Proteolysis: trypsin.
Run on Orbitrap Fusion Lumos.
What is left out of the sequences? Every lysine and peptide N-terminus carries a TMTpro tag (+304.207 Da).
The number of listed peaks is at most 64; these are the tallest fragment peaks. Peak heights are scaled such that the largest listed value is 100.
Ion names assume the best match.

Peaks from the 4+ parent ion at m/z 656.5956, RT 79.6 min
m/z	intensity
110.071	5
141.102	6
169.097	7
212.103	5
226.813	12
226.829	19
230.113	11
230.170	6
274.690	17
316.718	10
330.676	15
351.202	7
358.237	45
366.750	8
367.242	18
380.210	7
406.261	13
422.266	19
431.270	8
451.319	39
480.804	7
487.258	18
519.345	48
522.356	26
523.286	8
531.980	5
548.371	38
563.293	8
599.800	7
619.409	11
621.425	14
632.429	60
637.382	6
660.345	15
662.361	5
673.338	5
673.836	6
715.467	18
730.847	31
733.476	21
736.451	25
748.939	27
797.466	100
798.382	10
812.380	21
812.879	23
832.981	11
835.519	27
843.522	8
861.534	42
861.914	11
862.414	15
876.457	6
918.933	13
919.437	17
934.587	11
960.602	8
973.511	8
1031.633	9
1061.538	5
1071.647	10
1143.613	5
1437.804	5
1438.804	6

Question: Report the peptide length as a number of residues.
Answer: 17 residues in total.

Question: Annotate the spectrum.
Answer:
451.319 → y1 +K
548.371 → y2 +P
274.690 → y2^2+
619.409 → y3 +A
1061.538 → b6
599.800 → b7^2+ +H
673.338 → b8^2+ +F
730.847 → b9^2+ +D
812.380 → b10^2+ +Y
861.914 → b11^2+ +V
918.933 → b12^2+ +N
110.071 → H immonium
673.836 → b8^2+ isotope
812.879 → b10^2+ isotope
862.414 → b11^2+ isotope
919.437 → b12^2+ isotope

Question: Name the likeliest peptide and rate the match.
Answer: YAFNFNHFDYVNPAAPK [0.99]
Likely also present: TLLTQVAPPGVTAHVVDVAK [z=4] - b2 519.345, y2 522.356, y3 621.425, b3 632.429, b4 733.476, y4 736.451, y5 835.519, b5 861.534, y6 934.587, b6 960.602, b7 1031.633, y7 1071.647